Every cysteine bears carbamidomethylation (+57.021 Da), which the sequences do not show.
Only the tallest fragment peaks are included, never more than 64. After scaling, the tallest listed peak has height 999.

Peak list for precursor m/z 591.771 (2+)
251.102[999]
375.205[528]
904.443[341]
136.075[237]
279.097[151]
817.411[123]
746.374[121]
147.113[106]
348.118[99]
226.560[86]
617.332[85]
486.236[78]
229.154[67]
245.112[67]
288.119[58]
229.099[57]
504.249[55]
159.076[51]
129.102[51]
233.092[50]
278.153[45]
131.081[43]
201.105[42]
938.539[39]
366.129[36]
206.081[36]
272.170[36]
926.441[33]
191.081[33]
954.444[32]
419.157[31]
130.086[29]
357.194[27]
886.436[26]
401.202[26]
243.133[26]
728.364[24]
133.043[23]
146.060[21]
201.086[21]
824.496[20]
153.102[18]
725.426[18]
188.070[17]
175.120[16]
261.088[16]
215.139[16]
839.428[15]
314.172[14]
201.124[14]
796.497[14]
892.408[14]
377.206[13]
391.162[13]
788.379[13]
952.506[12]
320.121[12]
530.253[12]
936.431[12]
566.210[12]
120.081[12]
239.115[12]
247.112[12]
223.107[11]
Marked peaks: 251.102 is a2, 375.205 is y3, 904.443 is y8, 136.075 is imm Y, 279.097 is b2, 817.411 is y7, 746.374 is y6, 147.113 is y1, 348.118 is b3-H2O, 617.332 is y5, 486.236 is y4-H2O, 288.119 is internal SAE, 229.099 is internal PM, 504.249 is y4, 159.076 is internal SA, 129.102 is y1-H2O, 278.153 is y2, 131.081 is internal SA-CO, 201.105 is internal PM-CO, 366.129 is b3, 419.157 is b4-H2O, 130.086 is y1-NH3, 357.194 is y3-H2O, 886.436 is y8-H2O, 401.202 is internal SAEL, 243.133 is internal EL, 728.364 is y6-H2O, 201.086 is internal AE, 261.088 is b2-H2O, 215.139 is internal EL-CO, 314.172 is internal AEL, 566.210 is b5
Sequence: DYSAELEPMK
Estimated confidence: 99%
Runners-up: none found
Chemical formula: C51H79N11O19S | Matched intensity: 82% | Bond coverage: 8 of 9 | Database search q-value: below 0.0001 | From protein: Uncharacterized protein (Ferpe_1343, H9UD27) | Protein positions: 606-615 | Neutral mass: 1181.527 Da | Stretches of unproven order: D1-Y2

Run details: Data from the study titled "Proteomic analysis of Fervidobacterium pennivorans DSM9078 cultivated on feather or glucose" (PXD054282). Material from Fervidobacterium pennivorans DSM 9078 was analysed. Enzyme: trypsin. Instrument for these spectra: Orbitrap Exploris 480.